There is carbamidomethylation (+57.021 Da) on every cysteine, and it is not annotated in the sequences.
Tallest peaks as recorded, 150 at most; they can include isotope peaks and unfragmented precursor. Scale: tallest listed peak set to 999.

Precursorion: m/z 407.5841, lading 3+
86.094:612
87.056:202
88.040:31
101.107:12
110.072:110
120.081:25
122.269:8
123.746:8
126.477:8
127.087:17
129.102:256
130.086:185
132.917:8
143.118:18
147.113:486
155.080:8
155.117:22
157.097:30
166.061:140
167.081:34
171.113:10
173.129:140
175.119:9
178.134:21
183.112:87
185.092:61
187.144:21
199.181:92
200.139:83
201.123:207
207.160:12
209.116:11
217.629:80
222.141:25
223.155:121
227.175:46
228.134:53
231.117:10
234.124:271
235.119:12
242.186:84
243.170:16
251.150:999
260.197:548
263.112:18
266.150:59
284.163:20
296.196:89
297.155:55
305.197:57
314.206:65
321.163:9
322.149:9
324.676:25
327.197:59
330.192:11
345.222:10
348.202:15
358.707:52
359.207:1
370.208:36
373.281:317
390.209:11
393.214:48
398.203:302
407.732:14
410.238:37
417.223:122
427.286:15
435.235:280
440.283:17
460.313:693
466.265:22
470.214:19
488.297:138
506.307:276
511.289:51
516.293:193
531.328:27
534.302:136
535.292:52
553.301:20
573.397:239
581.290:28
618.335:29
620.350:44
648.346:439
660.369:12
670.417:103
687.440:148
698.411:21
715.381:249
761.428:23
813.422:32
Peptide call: LHPSVNLSILK
Posterior probability: 0.99
PTMs: none | Formula: C56H97N15O15 | Calculated monoisotopic mass: 1219.7289 Da | Share of listed intensity explained: 76% | Backbone bonds with an ion: 9 of 10 | From protein: Glutamate dehydrogenase (SMACR_07546, A0A8S9A0U9) | Species: Sordaria macrospora | Order not shown by the fragments: L1-H2
Explained peaks:
251.150 b2
460.313 y4
260.197 y2
147.113 y1
648.346 b6
373.281 y3
398.203 PSVN internal
435.235 b4
506.307 a5
129.102 y1-H2O
573.397 y5
201.123 LS internal
87.056 imm N
516.293 b5-H2O
130.086 y1-NH3
687.440 y6
173.129 LS-CO internal
534.302 b5
417.223 b4-H2O
223.155 a2
110.072 imm H
670.417 y6-NH3
199.181 IL-CO internal
296.196 LSI-H2O internal
183.112 LS-H2O internal
242.186 y2-H2O
200.139 NL-CO internal
314.206 LSI internal
185.092 PS internal
266.150 PSV-H2O internal
228.134 NL internal
511.289 PSVNL internal
227.175 IL internal
620.350 a6
167.081 PS-H2O internal
157.097 PS-CO internal
324.676 b6 2+
761.428 b7
187.144 y3 2+
284.163 PSV internal
243.170 y2-NH3
348.202 b3
235.119 HP internal
101.107 imm K
330.192 b3-H2O
209.116 b4-H2O 2+
322.149 HPS internal

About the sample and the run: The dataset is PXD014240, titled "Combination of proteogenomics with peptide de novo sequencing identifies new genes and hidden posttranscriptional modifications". Sample species: Sordaria macrospora. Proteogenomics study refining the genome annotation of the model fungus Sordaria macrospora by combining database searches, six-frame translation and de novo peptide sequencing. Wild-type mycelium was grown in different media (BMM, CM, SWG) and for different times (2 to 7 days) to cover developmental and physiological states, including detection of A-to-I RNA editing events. Sample details: strain: R19027 (wild type); genotype: wild type; genome: PRJNA391581; material: mycelium; time: 7 days; medium: BMM liquid medium; method: trypsin digestion, pH 8. The proteins were cleaved with trypsin.